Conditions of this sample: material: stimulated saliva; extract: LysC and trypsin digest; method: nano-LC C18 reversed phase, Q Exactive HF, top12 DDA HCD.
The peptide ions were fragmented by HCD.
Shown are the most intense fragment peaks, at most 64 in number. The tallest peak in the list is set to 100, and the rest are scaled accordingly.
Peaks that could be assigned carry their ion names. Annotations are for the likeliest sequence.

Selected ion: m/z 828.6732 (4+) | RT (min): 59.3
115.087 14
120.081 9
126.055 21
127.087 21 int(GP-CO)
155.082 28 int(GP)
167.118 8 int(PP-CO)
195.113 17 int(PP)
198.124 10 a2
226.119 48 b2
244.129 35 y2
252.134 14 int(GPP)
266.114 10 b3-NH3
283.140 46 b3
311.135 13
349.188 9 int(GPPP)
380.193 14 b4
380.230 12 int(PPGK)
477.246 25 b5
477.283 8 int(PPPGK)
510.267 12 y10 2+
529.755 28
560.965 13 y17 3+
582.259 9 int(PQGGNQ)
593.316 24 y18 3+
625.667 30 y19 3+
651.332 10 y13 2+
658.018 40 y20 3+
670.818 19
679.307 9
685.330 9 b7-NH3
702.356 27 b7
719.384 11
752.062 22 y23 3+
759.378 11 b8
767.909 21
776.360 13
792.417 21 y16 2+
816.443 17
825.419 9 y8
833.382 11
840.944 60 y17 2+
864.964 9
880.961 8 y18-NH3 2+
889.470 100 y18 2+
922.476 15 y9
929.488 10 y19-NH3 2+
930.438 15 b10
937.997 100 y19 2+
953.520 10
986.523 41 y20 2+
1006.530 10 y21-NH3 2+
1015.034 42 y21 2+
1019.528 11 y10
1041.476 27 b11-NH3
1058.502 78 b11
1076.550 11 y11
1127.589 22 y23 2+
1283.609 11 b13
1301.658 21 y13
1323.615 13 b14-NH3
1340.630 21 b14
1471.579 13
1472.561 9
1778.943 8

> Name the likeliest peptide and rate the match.
PQGPPPQGGNQPQGPPPPPGKPQGPPPQGGNKPQ, probability 0.99

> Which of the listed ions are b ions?
b2, b3, b4, b5, b7, b8, b10, b11, b13 and b14.